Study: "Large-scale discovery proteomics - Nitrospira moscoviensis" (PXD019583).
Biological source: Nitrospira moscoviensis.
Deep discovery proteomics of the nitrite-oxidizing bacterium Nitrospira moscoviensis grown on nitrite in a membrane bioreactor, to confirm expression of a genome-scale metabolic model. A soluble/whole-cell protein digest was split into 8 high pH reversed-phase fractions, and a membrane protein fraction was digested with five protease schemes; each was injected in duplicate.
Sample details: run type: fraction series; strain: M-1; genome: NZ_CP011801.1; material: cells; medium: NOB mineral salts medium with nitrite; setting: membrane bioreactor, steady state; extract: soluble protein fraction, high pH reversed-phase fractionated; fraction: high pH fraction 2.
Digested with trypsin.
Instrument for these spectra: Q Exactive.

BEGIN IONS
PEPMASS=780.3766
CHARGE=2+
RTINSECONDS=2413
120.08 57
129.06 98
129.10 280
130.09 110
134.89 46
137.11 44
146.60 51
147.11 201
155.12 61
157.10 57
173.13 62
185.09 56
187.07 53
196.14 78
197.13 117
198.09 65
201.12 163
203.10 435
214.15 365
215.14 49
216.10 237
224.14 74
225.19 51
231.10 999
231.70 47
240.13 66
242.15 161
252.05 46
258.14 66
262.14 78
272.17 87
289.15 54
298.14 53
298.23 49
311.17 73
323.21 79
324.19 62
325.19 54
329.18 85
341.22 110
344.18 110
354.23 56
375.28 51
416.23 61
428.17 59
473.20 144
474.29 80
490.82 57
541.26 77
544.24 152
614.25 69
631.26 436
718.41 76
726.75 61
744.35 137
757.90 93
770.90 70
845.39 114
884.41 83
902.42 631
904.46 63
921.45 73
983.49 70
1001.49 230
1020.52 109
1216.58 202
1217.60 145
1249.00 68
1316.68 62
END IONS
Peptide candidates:
- TEISQVGTISAN(-nh3)NDK [40%]
- TEISQVGTISANN(-nh3)DK [35%]
Localization is not certain.
Fragment annotation for the first candidate: 129.10 is y1-18 | 130.09 is y1-17 | 147.11 is y1 | 157.10 is int. VG | 173.13 is int. IS-28 | 197.13 is int. TI-18 | 198.09 is int. SQ-18 | 201.12 is int. IS | 203.10 is a2 | 215.14 is int. TI | 216.10 is int. SQ | 231.10 is b2 | 240.13 is int. VGT-18 | 258.14 is int. VGT | 262.14 is y2 | 311.17 is int. ISQ-18 | 329.18 is int. ISQ | 344.18 is b3 | 473.20 is y4 | 541.26 is b5-18 | 544.24 is y5 | 614.25 is y6-17 | 631.26 is y6 | 744.35 is y7 | 845.39 is y8 | 884.41 is y9-18 | 902.42 is y9 | 983.49 is y10-18 | 1001.49 is y10 | 1216.58 is y12